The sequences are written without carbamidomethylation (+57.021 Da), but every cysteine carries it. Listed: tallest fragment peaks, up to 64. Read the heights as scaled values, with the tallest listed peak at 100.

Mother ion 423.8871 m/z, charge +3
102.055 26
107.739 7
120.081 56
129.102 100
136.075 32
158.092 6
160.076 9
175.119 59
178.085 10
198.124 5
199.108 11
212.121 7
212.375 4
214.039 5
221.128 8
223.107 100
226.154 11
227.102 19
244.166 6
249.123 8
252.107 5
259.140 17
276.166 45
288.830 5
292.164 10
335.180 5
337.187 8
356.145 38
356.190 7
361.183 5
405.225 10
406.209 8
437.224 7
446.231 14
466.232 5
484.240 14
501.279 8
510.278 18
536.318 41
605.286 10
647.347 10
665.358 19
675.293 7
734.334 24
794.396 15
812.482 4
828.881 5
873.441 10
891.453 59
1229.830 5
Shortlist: {"SYKPEELFTR": "confident"}
Calculated monoisotopic mass: 1268.6401 Da | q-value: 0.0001 | Source protein: Xylulose 5-phosphate/Fructose 6-phosphate phosphoketolase N-terminal domain-containing protein (ASPBRDRAFT_137379, A0A1L9U589) | Protein positions: 348-357 | Taxon: Aspergillus brasiliensis | Stretches of unproven order: S1-Y2
Annotated peaks: 175.119 = y(1) | 276.166 = y(2) | 212.121 = y(3)²⁺ | 536.318 = y(4) | 665.358 = y(5) | 794.396 = y(6) | 891.453 = y(7) | 446.231 = y(7)²⁺ | 510.278 = y(8)²⁺ | 605.286 = b(5) | 734.334 = b(6) | 158.092 = y(1)-NH3 | 259.140 = y(2)-NH3 | 405.225 = y(3)-H2O | 406.209 = y(3)-NH3 | 647.347 = y(5)-H2O | 873.441 = y(7)-H2O | 437.224 = y(7)-H2O²⁺ | 361.183 = b(3)-H2O | 223.107 = a(2) | 199.108 = int. PE-CO | 221.128 = int. FT-CO | 226.154 = int. KP | 227.102 = int. PE | 249.123 = int. FT | 292.164 = int. YK | 356.145 = int. PEE | 484.240 = int. KPEE | 102.055 = E immonium | 120.081 = F immonium | 136.075 = Y immonium

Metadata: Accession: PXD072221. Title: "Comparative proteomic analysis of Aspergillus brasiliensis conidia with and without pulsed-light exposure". Derived from Aspergillus brasiliensis CBS 101740. The digestion used trypsin. Instrument of acquisition: Q Exactive HF.